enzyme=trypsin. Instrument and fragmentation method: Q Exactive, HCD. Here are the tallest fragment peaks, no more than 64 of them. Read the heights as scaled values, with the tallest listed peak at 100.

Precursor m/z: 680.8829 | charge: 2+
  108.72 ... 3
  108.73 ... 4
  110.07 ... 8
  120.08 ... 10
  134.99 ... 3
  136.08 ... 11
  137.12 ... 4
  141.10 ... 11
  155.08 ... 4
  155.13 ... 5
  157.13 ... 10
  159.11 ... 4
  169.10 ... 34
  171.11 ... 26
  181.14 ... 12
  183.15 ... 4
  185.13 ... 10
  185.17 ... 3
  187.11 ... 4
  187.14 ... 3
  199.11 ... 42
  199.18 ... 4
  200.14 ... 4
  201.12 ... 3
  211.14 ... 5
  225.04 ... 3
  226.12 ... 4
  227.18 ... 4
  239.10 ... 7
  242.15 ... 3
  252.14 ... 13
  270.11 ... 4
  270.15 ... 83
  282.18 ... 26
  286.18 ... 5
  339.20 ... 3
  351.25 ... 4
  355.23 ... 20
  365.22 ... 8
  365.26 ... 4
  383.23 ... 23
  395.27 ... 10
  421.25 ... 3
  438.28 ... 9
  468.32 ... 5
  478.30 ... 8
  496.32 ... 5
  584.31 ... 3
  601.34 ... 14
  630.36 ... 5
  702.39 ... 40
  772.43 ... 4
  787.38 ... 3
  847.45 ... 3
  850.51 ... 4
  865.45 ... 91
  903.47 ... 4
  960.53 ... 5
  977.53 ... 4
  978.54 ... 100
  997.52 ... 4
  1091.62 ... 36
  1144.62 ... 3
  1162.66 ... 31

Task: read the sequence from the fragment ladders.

Precursor record: m/z 680.8829 | charge 2+ | neutral mass 1359.751 Da.

y ions in order from the C-terminus, measured from water plus a proton (19.018):
y1 181.14: +162.12 = R(+6.02)
y3 351.25: +170.11 = a mass that would fit A + V, or G + L/I
y4 438.28: +87.03 = S
y5 601.34: +163.06 = Y
y6 702.39: +101.05 = T
y7 865.45: +163.06 = Y
y8 978.54: +113.09 = L/I
y9 1091.62: +113.08 = L/I
y10 1162.66: +71.04 = A
From: last y ion; to: whole peptide (MH+); difference: 198.10 = a mass that would fit P + T

Start at 1.007 (a proton) and follow the b series from the N-terminus:
b2 199.11: +198.10 = a mass that would fit P + T
b3 270.15: +71.04 = A
b4 383.23: +113.08 = L/I
b5 496.32: +113.09 = L/I

These singly charged ions give only part of the sequence: [198.10]ALLYTYS[170.11]R(+6). Read L as L or I.

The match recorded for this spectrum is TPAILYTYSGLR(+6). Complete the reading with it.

Gap 198.10 -> TP (198.100)
Gap 170.11 -> GL (170.106)
Peptide mass: 1359.749 Da (calculated).

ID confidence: 99%
Fragment annotation: immonium Y 136.08; int PA-CO 141.10; int AI-CO 157.13; int PA 169.10; a2 171.11; y1 181.14; int AI 185.13; b2 199.11; int IL-CO 199.18; int IL 227.18; a3 242.15; b3-H2O 252.14; b3 270.15; int PAI 282.18; y3 351.25; a4 355.23; b4-H2O 365.22; b4 383.23; int PAIL 395.27; y4-NH3 421.25; y4 438.28; a5 468.32; b5-H2O 478.30; b5 496.32; y5-NH3 584.31; y5 601.34; y11^2 630.36; y6 702.39; y7 865.45; y8-H2O 960.53; y8 978.54; y9 1091.62; y10 1162.66